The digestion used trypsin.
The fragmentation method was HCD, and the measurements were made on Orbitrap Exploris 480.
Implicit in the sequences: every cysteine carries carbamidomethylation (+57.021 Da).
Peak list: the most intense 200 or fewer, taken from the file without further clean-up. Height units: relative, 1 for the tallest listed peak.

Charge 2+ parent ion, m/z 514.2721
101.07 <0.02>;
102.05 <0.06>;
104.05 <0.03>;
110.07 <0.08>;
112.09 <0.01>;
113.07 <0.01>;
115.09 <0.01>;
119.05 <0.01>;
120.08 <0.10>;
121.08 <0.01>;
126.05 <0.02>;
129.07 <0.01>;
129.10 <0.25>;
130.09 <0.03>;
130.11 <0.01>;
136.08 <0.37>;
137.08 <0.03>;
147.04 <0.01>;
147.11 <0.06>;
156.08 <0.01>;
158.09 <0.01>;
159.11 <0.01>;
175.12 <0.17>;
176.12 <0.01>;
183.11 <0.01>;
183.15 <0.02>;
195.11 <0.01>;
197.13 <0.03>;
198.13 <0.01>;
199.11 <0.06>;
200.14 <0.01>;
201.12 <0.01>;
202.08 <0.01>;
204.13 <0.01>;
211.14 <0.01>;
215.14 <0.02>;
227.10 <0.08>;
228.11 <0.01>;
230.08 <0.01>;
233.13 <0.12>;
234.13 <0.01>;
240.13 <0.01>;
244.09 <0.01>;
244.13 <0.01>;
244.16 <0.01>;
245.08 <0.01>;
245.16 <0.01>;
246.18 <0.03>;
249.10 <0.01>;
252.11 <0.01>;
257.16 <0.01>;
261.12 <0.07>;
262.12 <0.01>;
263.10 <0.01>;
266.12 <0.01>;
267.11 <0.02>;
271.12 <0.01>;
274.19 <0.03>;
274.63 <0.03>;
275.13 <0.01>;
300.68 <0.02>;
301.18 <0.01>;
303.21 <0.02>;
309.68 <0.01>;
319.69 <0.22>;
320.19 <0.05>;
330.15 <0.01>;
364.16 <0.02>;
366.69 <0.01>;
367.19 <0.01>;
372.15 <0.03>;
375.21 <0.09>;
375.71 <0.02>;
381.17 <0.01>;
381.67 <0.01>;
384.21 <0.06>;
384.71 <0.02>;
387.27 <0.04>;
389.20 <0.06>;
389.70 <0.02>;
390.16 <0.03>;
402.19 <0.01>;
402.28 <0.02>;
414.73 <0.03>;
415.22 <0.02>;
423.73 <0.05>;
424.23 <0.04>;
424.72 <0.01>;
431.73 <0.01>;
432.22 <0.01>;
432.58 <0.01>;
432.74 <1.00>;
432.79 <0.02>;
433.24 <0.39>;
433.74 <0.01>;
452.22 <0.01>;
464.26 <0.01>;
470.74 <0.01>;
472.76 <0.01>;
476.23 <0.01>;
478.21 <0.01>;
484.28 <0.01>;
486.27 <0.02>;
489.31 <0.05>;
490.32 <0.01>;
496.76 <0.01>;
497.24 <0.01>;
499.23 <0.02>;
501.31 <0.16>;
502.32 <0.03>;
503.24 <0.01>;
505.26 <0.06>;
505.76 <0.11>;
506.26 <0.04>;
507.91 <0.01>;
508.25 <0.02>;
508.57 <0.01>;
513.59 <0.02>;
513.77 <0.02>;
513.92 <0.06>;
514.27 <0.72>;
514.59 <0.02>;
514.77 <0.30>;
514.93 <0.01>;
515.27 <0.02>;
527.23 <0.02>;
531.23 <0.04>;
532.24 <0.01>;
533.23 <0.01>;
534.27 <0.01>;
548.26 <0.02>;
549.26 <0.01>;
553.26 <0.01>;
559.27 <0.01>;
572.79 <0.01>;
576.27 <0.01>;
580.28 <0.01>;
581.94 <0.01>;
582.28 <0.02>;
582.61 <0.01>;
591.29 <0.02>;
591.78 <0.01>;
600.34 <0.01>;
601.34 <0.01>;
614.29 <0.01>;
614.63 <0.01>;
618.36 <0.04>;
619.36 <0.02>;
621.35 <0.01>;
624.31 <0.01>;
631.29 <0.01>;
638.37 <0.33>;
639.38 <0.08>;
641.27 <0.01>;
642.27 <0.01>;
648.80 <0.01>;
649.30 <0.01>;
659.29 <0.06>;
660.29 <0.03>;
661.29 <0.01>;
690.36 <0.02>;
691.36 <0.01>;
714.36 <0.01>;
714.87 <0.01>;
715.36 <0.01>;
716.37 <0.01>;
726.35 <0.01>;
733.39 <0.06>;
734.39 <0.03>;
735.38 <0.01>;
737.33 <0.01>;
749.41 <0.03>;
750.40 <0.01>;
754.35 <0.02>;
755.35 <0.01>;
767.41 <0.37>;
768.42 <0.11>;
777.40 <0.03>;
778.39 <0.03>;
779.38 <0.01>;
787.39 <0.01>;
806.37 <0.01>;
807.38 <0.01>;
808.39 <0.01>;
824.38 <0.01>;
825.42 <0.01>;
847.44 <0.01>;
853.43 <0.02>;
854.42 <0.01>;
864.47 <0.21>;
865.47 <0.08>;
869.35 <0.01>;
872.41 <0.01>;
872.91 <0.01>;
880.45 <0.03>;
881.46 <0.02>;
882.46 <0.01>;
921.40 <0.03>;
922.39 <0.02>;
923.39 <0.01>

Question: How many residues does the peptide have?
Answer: Number of residues: 8.

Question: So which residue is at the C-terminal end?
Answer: Arginine, R.

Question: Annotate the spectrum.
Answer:
- y1, 175.12
- y2, 274.19
- y3, 387.27
- y4, 501.31
- y5, 638.37
- y5^2+, 319.69
- y6, 767.41
- y6^2+, 384.21
- y7, 864.47
- y7^2+, 432.74
- b2, 261.12
- b3, 390.16
- b4, 527.23
- b5, 641.27
- b6, 754.35
- y1-NH3, 158.09
- y2-NH3, 257.16
- y4-NH3, 484.28
- y5-NH3, 621.35
- y6-H2O^2+, 375.21
- y7-NH3, 847.44
- y7-H2O^2+, 423.73
- y7-NH3^2+, 424.23
- b3-H2O, 372.15
- a2, 233.13
- a4, 499.23
- prec-H2O^2+, 505.26
- prec-NH3^2+, 505.76
- prec^2+, 514.27
- int(PE-CO), 199.11
- int(PE), 227.10
- int(EH-H2O), 249.10
- int(HN), 252.11
- int(EH), 267.11
- int(PEH), 364.16
- int(HNLV), 464.26
- int(PEHN), 478.21
- int(PEHNL), 591.29
- int(PEHNLV), 690.36
- imm(E), 102.05
- imm(H), 110.07
- imm(R-NH3), 112.09
- imm(Y), 136.08
- imm(Y) M+1, 137.08
- y1 M+1, 176.12
- a2 M+1, 234.13
- b2 M+1, 262.12
- y5^2+ M+1, 320.19
- y6-H2O^2+ M+1, 375.71
- y6^2+ M+1, 384.71
- y7^2+ M+1, 433.24
- y7^2+ M+2, 433.74
- y4 M+1, 502.32
- prec-NH3^2+ M+1, 506.26
- prec^2+ M+1, 514.77
- prec^2+ M+2, 515.27
- y5 M+1, 639.38
- b5 M+1, 642.27
- int(PEHNLV) M+1, 691.36
- b6 M+1, 755.35
- y6 M+1, 768.42
- y7 M+1, 865.47

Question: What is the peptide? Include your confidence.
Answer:
- YPEHNLVR (prob. 0.99)
Likely also present: MRNEQFDESVKR [z=3] - y2 303.21, b3 402.19, y3 402.28, y4 489.31, b4 531.23, y5 618.36, b5 659.29, y6 733.39, y7 880.45